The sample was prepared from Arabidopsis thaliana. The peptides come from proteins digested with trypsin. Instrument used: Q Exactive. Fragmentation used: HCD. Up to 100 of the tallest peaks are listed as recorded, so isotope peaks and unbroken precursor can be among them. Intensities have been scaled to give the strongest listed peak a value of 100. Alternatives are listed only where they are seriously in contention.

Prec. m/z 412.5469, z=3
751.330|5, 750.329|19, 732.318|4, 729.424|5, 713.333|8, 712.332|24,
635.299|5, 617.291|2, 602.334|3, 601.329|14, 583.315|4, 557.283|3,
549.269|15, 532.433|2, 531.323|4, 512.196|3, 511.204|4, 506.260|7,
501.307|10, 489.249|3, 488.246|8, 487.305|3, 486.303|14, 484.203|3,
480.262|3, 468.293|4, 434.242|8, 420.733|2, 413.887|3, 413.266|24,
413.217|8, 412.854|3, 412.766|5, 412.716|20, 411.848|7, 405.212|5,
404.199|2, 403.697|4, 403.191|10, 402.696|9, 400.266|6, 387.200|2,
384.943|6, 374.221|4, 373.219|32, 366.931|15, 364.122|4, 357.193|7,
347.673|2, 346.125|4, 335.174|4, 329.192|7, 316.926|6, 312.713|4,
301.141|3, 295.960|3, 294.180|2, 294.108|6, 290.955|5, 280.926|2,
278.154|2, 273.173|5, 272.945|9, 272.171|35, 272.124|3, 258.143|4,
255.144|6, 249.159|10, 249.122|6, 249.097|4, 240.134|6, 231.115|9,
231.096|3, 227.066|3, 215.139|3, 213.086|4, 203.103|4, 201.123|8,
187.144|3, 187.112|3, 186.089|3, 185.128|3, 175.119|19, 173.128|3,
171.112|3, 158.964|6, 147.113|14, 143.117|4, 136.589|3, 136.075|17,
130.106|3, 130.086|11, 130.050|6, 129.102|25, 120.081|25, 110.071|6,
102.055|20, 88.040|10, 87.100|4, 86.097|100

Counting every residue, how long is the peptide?
It contains 10 residues.

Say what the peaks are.
  86.10 immonium L/I
  87.10 immonium L/I isotope
  88.04 immonium D
  102.06 immonium E
  120.08 immonium F
  136.59 y(2)^2+
  175.12 y(1)
  187.11 y(3)^2+
  187.14 LT-CO internal
  203.10 TE-CO internal
  213.09 TE-H2O internal
  215.14 LT internal
  231.10 TE internal
  240.13 b(2)-H2O
  249.12 FT internal
  255.14 y(2)-NH3
  258.14 b(2)
  272.17 y(2)
  273.17 y(2) isotope
  346.13 TED internal
  373.22 y(3)
  374.22 y(3) isotope
  387.20 b(3)-H2O
  405.21 b(3)
  468.29 y(4)-H2O
  486.30 y(4)
  487.31 y(4) isotope
  488.25 b(4)-H2O
  489.25 b(4)-H2O isotope
  506.26 b(4)
  583.32 y(5)-H2O
  601.33 y(5)
  602.33 y(5) isotope
  617.29 b(5)-H2O
  635.30 b(5)
  732.32 b(6)-H2O
  750.33 b(6)
  751.33 b(6) isotope

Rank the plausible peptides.
KEFTEDLTPR, 99%

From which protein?
DEK domain-containing chromatin-associated protein 3 (DEK3, Q9SUA1), residues 709 to 718 (not unique: other genes encoding it, 4).

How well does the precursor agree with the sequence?
-0.4 ppm, based on a calculated m/z of 412.5471.

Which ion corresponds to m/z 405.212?
The signal at m/z 405.212 corresponds to b(3), namely the first 3 residues (KEF), charge 1+.